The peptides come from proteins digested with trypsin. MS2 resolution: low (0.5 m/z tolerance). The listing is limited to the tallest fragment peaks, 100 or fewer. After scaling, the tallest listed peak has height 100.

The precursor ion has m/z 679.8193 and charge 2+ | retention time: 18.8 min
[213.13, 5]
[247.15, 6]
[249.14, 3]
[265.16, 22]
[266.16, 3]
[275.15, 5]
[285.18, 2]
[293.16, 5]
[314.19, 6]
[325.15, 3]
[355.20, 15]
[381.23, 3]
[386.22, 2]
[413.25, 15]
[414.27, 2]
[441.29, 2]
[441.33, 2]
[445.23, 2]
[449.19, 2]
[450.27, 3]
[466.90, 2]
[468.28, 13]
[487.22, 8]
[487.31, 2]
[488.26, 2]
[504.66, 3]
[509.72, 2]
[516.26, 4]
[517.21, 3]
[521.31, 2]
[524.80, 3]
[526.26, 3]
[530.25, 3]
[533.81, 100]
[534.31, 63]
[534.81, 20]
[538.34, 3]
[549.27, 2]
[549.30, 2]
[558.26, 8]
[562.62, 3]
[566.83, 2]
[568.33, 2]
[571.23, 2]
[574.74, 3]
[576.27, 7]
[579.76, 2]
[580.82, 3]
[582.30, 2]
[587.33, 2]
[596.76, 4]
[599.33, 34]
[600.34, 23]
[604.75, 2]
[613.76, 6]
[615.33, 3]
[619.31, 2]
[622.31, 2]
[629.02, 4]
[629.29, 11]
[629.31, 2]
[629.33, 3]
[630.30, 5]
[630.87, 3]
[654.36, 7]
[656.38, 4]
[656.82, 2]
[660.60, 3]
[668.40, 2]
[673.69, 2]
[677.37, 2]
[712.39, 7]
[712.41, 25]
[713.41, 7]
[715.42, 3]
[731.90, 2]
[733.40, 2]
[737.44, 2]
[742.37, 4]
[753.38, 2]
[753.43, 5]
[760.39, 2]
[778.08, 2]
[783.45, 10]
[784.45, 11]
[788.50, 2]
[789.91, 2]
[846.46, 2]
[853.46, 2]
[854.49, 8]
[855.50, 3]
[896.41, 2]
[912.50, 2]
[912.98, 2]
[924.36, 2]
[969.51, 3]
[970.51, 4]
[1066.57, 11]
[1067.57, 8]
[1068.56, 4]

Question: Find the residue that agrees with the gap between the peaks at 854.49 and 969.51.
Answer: The interval measures 115.02 and matches aspartate (D), residue mass 115.03.

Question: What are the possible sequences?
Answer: EYPDAAIWVTGH
Confidence: 0.99

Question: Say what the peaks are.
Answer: {"y2": 213.13, "a2": 265.16, "b2-H2O": 275.15, "b2": 293.16, "y3": 314.19, "y4": 413.25, "y4 M+1": 414.27, "b4-H2O": 487.22, "y10^2+": 533.81, "b5-H2O": 558.26, "b5": 576.27, "y5": 599.33, "b6-H2O": 629.29, "y6": 712.41, "y6 M+1": 713.41, "b7-H2O": 742.37, "b7": 760.39, "y7": 783.45, "y8": 854.49, "y8 M+1": 855.50, "y9": 969.51, "y10": 1066.57, "y10 M+1": 1067.57}

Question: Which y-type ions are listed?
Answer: y2, y3, y4, y5, y6, y7, y8, y9 and y10.

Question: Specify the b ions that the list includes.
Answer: b2, b5 and b7.